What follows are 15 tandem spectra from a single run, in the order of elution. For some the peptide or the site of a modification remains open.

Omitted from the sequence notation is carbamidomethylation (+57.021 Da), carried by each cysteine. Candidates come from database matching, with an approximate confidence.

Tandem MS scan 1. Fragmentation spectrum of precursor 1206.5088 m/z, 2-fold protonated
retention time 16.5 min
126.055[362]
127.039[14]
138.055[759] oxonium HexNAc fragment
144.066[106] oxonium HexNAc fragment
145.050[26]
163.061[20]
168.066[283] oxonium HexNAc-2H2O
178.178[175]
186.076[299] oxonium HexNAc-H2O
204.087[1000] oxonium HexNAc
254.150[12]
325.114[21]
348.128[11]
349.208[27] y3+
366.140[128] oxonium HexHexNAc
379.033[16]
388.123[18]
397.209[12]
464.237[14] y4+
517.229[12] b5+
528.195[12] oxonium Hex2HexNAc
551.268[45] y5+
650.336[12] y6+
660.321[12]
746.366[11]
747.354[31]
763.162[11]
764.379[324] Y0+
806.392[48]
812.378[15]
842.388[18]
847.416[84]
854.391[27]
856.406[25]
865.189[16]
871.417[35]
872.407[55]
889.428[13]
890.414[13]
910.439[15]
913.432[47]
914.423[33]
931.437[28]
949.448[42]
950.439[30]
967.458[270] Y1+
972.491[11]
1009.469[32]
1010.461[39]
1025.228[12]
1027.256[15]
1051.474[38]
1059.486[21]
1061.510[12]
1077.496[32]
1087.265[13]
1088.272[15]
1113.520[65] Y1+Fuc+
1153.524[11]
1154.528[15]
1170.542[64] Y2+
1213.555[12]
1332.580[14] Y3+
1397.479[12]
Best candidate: NVSDTTK carrying about 1648 Da of N-glycan of unsettled composition - probable

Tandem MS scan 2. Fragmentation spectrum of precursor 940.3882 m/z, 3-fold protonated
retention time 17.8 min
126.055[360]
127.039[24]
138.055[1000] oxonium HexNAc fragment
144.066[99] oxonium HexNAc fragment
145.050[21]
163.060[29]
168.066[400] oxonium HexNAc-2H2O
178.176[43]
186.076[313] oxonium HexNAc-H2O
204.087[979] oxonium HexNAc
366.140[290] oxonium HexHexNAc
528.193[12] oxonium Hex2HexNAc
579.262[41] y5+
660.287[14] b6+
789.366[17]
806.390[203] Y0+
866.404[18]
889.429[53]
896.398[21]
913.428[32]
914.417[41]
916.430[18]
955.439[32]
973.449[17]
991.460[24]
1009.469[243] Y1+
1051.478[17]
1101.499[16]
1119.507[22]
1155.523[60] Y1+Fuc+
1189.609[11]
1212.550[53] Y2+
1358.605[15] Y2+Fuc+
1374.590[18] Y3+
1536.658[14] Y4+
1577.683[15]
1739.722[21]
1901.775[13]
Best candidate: N(HexNAc6Hex4Fuc1)ISSEEK - probable
Matched intensity: 81%
Stretches of unproven order: N1-I2, S3-E6

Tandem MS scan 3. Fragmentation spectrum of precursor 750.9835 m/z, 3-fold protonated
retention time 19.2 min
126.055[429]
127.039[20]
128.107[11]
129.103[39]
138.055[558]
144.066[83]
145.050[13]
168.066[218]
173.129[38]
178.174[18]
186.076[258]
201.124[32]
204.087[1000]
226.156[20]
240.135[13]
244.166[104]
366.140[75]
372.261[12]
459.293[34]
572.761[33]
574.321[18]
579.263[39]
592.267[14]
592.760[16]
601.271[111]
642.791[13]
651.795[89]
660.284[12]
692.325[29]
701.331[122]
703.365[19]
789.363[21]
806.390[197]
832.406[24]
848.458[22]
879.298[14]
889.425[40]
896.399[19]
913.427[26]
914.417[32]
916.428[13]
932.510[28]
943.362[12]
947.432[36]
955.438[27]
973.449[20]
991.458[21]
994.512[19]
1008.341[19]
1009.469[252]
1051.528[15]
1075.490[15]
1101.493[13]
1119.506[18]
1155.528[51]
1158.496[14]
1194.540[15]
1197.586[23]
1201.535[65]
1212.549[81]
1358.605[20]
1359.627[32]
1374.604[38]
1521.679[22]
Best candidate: not identified

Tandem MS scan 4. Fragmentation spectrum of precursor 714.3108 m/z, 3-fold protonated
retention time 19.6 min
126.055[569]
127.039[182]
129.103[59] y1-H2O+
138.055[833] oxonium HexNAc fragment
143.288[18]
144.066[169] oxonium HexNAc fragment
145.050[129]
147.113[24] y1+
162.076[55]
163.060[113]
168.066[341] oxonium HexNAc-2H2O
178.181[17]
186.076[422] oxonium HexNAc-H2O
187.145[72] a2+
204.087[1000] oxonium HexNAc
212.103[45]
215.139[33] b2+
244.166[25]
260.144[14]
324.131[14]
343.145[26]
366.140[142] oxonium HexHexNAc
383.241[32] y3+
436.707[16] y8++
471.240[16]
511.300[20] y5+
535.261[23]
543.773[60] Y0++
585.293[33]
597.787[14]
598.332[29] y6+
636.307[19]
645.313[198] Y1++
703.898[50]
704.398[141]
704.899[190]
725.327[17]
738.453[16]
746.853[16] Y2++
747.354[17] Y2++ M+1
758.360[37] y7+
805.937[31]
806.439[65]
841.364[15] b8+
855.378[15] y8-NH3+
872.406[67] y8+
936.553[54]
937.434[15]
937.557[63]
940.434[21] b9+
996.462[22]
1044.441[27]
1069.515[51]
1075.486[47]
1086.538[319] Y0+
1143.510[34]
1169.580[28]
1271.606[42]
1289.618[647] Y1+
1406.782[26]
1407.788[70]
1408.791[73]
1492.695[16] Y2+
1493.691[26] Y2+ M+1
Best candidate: TLN(HexNAc2Hex4)CSGAHVK - probable
Matched intensity: 66%
Protein's organism: Mus musculus
Stretches of unproven order: T1-L2, G6-A7

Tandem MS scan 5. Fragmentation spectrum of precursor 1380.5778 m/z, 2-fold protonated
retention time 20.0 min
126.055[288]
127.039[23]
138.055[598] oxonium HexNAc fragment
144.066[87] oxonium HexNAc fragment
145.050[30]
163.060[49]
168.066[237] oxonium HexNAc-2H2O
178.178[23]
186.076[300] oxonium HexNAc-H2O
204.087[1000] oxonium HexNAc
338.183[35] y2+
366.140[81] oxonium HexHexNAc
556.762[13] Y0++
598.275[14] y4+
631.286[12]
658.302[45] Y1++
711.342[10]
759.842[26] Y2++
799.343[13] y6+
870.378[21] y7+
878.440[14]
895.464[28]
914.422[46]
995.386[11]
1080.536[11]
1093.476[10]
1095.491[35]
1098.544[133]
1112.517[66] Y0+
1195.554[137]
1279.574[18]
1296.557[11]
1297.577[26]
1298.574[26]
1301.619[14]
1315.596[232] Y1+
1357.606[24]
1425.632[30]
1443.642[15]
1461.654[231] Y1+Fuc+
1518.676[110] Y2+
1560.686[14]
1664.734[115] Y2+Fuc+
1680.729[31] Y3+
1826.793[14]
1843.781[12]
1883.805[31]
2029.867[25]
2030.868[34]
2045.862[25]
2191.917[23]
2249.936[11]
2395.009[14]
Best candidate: KNASNMEYR carrying about 1648 Da of N-glycan of unsettled composition - probable

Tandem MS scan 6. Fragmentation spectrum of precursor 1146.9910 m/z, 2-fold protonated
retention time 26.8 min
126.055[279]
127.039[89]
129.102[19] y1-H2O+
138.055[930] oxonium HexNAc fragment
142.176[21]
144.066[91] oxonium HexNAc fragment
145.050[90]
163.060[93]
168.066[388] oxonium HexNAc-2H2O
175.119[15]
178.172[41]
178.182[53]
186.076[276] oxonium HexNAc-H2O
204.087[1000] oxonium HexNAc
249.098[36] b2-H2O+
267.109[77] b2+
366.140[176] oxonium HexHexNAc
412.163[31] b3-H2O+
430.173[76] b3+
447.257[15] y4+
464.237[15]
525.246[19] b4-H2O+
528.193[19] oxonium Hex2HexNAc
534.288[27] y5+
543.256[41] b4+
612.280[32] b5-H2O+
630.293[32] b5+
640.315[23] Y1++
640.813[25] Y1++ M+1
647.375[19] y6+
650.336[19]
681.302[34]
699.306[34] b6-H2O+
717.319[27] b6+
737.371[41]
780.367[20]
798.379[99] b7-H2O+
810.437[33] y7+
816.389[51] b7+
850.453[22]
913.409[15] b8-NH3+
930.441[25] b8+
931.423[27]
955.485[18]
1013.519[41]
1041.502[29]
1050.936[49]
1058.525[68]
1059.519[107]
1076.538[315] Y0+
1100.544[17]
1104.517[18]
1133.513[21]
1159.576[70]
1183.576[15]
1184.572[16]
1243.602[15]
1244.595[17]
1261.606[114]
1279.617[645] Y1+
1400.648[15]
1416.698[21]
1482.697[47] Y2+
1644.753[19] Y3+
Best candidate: EHYLSSVN(HexNAc2Hex5)K - probable
Matched intensity: 76%
Stretches of unproven order: E1-H2

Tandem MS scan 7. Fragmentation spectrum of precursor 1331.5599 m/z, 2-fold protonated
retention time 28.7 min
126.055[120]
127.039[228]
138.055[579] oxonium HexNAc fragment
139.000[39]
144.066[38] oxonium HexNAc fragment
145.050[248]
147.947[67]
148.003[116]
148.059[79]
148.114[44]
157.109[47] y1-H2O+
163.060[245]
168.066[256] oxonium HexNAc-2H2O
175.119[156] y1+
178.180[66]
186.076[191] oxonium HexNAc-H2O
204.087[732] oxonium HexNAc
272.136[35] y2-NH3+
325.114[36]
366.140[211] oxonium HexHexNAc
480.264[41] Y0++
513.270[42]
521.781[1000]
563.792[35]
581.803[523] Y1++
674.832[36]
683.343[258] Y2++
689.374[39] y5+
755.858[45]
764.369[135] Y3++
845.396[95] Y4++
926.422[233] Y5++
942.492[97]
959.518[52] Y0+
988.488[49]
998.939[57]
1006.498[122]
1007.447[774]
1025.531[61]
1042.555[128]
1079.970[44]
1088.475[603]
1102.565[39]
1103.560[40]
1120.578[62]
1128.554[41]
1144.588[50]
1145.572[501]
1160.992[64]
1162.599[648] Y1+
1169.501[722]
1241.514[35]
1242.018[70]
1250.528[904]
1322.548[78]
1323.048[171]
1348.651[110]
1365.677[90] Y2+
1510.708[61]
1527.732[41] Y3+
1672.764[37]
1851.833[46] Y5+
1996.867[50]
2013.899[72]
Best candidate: RN(HexNAc2Hex8)WTINR - probable
Matched intensity: 37%
Protein's organism: Mus musculus
Stretches of unproven order: R1-N2, W3-N6

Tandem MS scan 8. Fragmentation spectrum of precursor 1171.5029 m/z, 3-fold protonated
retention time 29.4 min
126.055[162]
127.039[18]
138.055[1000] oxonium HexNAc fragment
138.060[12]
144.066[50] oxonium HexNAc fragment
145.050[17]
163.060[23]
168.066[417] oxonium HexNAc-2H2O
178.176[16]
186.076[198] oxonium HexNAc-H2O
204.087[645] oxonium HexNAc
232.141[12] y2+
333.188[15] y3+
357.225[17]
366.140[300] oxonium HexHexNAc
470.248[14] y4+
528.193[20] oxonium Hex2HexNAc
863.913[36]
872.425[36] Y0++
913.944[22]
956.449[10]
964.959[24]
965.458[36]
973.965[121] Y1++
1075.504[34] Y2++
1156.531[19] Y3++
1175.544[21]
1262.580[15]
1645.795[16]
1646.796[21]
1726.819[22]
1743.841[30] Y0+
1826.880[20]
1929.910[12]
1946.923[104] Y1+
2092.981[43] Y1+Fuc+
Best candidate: VLTNQESPYQN(HexNAc4Hex5Fuc1)HTGR - probable
Matched intensity: 85%
Protein's organism: Mus musculus
Stretches of unproven order: V1-N11, G14-R15

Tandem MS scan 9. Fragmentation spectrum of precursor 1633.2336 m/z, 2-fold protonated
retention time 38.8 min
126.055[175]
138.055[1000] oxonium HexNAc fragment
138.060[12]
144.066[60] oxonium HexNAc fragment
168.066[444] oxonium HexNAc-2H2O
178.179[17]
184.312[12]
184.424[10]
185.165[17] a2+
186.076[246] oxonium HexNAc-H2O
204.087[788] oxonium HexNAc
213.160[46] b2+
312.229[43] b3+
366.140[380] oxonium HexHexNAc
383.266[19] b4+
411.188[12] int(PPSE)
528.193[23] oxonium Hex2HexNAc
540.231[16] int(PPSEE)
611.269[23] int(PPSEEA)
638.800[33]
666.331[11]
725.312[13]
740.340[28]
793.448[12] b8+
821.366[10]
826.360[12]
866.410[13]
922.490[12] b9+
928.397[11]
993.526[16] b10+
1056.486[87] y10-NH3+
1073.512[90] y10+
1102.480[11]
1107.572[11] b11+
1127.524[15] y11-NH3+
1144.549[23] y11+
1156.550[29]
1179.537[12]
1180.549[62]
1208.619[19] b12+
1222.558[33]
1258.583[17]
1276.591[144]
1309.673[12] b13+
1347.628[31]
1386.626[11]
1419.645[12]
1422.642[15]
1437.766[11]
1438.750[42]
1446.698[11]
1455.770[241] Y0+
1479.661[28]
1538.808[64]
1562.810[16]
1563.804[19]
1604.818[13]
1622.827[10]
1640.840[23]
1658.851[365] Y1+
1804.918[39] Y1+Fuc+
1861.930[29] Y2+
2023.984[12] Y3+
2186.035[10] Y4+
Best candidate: VLVAPPSEEANTTK plus an N-glycan near 1810 Da; its composition is open - probable

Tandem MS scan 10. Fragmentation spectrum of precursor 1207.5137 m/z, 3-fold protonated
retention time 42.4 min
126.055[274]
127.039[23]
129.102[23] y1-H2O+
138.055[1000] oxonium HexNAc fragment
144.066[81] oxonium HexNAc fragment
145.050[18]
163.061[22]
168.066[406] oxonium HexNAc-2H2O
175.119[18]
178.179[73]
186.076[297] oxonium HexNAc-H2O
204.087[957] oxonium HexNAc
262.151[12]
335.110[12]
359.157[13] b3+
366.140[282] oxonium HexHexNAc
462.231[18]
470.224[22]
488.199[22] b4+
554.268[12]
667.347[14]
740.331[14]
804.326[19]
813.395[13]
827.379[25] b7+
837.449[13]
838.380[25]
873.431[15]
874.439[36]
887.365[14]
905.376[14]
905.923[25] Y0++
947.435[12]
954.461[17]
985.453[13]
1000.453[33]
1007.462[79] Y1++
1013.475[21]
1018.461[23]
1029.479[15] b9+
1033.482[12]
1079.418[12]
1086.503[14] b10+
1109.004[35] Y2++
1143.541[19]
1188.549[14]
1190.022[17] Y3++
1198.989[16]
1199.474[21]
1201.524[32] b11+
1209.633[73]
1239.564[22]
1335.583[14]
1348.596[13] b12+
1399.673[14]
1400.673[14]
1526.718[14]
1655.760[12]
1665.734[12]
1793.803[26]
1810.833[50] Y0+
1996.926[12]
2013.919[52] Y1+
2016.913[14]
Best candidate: KDDEPLETTGDFNTTK carrying about 1810 Da of N-glycan of unsettled composition - probable

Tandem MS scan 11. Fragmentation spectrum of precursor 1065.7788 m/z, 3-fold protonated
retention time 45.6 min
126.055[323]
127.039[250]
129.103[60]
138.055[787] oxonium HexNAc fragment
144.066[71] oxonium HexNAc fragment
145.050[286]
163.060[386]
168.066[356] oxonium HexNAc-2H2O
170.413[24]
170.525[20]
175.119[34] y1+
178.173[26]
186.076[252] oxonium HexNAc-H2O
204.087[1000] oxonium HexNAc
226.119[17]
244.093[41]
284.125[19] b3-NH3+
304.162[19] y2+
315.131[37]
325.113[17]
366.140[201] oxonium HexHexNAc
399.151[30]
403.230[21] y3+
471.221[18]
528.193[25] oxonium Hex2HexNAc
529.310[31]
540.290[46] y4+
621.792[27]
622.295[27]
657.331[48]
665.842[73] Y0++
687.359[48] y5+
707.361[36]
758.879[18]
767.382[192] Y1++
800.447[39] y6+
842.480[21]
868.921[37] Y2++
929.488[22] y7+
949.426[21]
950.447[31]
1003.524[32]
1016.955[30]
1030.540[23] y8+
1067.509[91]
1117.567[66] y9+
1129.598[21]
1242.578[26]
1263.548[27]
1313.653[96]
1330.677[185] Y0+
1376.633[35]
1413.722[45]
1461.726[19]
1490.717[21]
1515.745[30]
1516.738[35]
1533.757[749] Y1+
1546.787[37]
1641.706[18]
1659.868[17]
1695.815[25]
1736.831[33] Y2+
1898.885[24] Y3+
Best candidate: VN(HexNAc2Hex9)STELFHVER - probable
Matched intensity: 64%
Protein's organism: Mus musculus
Stretches of unproven order: V1-N2

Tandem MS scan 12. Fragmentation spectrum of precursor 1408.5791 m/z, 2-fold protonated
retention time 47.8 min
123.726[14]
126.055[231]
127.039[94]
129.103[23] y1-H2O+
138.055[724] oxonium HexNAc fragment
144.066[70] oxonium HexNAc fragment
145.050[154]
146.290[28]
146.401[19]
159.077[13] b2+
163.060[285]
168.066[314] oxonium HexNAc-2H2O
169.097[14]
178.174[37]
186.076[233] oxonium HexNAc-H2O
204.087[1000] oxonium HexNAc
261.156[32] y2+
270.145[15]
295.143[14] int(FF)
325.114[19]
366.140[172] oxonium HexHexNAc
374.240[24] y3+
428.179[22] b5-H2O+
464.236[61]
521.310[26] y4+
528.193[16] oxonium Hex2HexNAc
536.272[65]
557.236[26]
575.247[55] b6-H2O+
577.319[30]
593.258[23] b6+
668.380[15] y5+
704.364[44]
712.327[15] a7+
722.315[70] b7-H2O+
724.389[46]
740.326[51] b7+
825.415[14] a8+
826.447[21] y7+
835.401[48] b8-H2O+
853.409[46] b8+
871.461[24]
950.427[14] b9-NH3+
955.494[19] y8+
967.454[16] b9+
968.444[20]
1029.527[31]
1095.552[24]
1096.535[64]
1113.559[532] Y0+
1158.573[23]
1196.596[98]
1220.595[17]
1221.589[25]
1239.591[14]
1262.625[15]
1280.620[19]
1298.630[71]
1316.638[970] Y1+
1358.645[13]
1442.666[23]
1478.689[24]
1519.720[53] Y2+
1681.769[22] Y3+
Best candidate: SAEGTFFIN(HexNAc2Hex8)K - probable
Matched intensity: 73%
Stretches of unproven order: S1-A2, G4-T5

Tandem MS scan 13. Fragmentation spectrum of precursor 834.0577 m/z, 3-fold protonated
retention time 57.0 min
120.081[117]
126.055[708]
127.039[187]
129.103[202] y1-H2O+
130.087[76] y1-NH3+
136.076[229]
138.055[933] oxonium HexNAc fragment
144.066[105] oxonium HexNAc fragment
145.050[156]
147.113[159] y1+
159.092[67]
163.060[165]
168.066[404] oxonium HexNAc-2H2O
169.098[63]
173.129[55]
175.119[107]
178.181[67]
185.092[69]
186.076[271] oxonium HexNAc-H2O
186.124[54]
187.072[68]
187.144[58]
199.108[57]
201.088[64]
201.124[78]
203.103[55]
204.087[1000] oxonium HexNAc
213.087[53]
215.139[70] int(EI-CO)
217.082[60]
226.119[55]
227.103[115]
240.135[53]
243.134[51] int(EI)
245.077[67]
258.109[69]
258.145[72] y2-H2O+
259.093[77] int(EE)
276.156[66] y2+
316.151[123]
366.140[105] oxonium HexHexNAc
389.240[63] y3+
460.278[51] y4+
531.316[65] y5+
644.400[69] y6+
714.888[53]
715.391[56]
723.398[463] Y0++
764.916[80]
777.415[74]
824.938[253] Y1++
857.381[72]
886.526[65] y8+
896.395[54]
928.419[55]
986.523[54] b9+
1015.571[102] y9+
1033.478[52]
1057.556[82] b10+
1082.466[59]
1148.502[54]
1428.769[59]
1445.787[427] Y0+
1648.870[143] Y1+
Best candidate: N(HexNAc2Hex4)STKEEILAALEK - probable
Matched intensity: 60%
Protein's organism: Mus musculus
Stretches of unproven order: N1-K4, E6-I7

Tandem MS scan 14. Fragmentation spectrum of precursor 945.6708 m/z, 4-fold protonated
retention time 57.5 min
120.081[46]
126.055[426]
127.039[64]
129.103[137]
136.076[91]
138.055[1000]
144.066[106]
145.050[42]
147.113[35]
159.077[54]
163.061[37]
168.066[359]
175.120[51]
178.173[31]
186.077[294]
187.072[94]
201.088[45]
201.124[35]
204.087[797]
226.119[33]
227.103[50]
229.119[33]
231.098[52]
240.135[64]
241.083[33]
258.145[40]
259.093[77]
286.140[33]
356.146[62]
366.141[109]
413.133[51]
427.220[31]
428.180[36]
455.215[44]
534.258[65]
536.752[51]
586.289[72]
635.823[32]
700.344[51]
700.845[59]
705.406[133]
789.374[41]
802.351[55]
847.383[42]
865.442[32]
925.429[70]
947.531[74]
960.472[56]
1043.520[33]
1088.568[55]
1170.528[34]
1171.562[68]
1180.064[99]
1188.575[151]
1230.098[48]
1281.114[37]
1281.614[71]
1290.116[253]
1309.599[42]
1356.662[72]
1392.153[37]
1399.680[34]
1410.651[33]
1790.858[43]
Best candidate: no reliable match

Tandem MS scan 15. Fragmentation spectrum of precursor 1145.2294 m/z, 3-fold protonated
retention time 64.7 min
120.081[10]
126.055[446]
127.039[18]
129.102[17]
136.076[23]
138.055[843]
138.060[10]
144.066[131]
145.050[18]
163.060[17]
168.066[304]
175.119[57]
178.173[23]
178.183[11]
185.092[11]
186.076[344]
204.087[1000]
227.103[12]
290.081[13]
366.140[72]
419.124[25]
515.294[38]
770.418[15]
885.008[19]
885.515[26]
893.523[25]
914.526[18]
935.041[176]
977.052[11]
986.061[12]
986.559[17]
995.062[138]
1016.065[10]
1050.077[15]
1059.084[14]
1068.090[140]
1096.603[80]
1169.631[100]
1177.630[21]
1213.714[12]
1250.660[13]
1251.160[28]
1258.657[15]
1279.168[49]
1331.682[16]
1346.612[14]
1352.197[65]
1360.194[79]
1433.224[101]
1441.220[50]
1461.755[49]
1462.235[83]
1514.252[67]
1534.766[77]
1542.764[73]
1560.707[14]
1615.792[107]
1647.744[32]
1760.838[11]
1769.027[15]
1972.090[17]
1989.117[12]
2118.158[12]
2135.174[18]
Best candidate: no reliable match

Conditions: Sample details: organism: Mus musculus; material: brain; treatment: sialidase. The peptides result from digestion with trypsin. Mass spectrometer: Orbitrap Fusion Lumos. Fragmentation method: HCD.